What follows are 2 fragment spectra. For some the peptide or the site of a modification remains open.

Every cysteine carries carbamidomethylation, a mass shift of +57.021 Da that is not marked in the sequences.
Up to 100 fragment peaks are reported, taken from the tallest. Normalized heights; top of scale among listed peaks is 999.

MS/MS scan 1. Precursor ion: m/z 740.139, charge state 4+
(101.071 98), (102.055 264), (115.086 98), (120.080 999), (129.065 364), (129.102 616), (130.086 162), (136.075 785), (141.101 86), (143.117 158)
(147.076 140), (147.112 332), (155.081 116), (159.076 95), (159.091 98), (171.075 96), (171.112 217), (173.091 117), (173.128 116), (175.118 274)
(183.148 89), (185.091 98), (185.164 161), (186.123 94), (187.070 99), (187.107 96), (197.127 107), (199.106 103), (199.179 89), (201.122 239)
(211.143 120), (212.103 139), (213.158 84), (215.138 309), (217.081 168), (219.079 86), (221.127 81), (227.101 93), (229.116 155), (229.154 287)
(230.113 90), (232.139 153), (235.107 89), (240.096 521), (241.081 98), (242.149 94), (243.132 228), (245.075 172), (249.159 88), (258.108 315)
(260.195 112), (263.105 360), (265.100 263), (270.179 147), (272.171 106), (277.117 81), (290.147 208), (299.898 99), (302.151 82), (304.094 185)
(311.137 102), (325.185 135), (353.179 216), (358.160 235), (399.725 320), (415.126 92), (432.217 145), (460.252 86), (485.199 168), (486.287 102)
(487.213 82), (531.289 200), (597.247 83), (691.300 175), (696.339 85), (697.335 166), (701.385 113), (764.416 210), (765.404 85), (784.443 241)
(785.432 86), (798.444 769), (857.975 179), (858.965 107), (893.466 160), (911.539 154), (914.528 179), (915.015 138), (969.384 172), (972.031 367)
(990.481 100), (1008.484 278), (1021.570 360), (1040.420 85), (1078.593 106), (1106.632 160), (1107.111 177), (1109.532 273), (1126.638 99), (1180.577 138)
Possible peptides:
1. EQLQ[Deamidated]DMGLVDLFSPEKSKLPGIVAEGR, probability 55%
2. EQLQDMGLVDLFSPEKSKLPGIVAEGR at M+1, probability 35%
The 1 Da shift has two readings: isotope or deamidation.
Fragment assignments (first sequence): 120.080: Imm-F, 798.444: y8, 240.096: b2-H2O, 972.031: y18(2+), 1021.570: y19(2+), 399.725: y8(2+), 258.108: b2, 175.118: y1, 102.055: a1, 784.443: y15(2+), 358.160: internal LQ[Deamidated]D, 353.179: b3-H2O, 531.289: y5, 304.094: internal DMG, 914.528: y17(2+), 857.975: y16(2+), 1106.632: y21(2+), 911.539: y9, 232.139: y2, 270.179: internal GLV, 432.217: y4, 701.385: y7, 1126.638: y11, 101.071: Imm-Q, 241.081: b2-NH3, 230.113: a2, 597.247: b5-H2O, 302.151: internal MGL

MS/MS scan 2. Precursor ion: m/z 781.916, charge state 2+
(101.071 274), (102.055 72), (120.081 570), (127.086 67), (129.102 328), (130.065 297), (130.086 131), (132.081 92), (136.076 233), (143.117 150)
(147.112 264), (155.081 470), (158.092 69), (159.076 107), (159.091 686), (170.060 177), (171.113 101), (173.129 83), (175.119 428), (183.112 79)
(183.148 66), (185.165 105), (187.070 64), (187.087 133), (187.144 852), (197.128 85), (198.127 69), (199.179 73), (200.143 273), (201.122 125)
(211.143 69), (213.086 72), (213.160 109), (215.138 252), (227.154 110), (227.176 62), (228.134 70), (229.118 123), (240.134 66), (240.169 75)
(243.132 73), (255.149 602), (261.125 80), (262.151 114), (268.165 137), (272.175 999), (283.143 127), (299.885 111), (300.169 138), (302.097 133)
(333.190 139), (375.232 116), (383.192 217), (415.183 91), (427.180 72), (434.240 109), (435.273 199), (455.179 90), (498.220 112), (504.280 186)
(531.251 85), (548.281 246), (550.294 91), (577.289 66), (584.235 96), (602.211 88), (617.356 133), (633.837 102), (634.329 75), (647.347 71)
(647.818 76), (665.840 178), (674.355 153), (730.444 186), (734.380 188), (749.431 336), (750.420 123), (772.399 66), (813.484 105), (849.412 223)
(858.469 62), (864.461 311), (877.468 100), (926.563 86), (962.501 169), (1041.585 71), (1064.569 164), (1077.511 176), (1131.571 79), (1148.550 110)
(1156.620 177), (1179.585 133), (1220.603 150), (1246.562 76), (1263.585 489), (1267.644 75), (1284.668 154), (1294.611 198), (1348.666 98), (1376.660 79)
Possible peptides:
1. TIQN[Deamidated]DIM[Oxidation]LLQ[Deamidated]LSR, probability 80%
2. none of these, probability 20%
Fragment assignments: 187.144: a2, 175.119: y1, 101.071: Imm-Q, 215.138: b2, 730.444: y6, 504.280: y4, 665.840: y11-H2O(2+), 1156.620: y10-CH4SO, 1284.668: y11-CH4SO, 1220.603: y10, 617.356: y5, 375.232: y3, 262.151: y2, 877.468: y7, 1348.666: y11, 926.563: y8-CH4SO, 197.128: b2-H2O, 1041.585: y9-CH4SO, 158.092: y1-NH3

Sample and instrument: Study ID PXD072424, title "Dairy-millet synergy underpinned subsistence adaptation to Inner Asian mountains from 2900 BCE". The sample under study is from Homo sapiens. The sample: material: dental calculus; extract: EDTA demineralization, FASP tryptic digest. Peptides were produced with trypsin as the protease. Spectra were acquired on Q Exactive HF.